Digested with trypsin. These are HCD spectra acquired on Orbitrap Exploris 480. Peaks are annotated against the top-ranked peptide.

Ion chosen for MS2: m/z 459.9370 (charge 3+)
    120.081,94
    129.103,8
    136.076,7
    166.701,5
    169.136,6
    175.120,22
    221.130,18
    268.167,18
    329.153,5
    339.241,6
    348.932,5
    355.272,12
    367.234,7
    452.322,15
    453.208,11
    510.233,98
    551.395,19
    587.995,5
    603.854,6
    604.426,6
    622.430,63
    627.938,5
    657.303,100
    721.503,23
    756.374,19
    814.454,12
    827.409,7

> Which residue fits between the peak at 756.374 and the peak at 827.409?
The gap comes to 71.035. The residue that fits is alanine (A), residue mass 71.037.

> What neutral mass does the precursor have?
From (m/z − 1.00728) × 3 we get 1376.789 Da.

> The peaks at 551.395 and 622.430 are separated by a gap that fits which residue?
Subtraction gives 71.035, which matches the residue mass of alanine (A) (71.037).

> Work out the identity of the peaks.
120.081 → imm. F
136.076 → imm. Y
169.136 → b3-H2O 2+
175.120 → y1
268.167 → internal PVA
329.153 → y5 2+
355.272 → b3
367.234 → internal PVAV
452.322 → b4
453.208 → y3
510.233 → y4
551.395 → b5
604.426 → b6-H2O
622.430 → b6
657.303 → y5
721.503 → b7
756.374 → y6
827.409 → y7

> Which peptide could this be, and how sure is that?
- KILPVAVFGYDR	99%

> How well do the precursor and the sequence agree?
Computed m/z 459.9345, giving +5.5 ppm error.